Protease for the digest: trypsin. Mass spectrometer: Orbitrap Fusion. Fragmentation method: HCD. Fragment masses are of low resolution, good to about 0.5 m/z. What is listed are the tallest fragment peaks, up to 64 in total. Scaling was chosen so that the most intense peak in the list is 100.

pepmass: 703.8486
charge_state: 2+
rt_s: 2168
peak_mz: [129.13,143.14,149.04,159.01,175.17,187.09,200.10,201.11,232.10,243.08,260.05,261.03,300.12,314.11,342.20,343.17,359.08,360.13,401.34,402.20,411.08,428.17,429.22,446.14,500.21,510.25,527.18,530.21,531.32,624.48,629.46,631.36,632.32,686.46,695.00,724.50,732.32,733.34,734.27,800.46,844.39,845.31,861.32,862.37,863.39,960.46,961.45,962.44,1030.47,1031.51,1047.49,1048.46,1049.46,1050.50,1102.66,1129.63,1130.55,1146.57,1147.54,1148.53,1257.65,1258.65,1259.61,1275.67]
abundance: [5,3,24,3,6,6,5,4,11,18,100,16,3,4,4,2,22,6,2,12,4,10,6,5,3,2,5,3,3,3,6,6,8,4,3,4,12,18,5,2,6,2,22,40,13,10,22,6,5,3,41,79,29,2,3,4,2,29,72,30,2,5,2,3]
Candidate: MQVSVETTQ[+0.9840]GLGR
Probability: 0.95
Bonds covered: 9 of 12 | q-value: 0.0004 | Residues whose order the peaks leave open: T8-Q9, G10-G12
Fragment ions: y1+ 175.17 | y2+ or a2+ 232.10 | b2-NH3+ 243.08 | b2+ 260.05 | b3-NH3+ 342.20 | b3+ 359.08 | b3+ 13C 360.13 | y4+ 402.20 | b4-H2O+ 428.17 | b4+ 446.14 | b5-H2O+ 527.18 | y6+ 632.32 | parent-H2O++ 695.00 | y7+ 733.34 | y7+ 13C 734.27 | y8-H2O+ 844.39 | y8+ 862.37 | y8+ 13C 863.39 | y9+ 961.45 | y9+ 13C 962.44 | y10-H2O+ 1030.47 | y10+ 1048.46 | y10+ 13C 1049.46 | y11-H2O+ 1129.63 | y11+ 1147.54 | y11+ 13C 1148.53 | y12-H2O+ 1257.65 | y12-NH3+ 1258.65 | y12-NH3+ 13C 1259.61 | y12+ 1275.67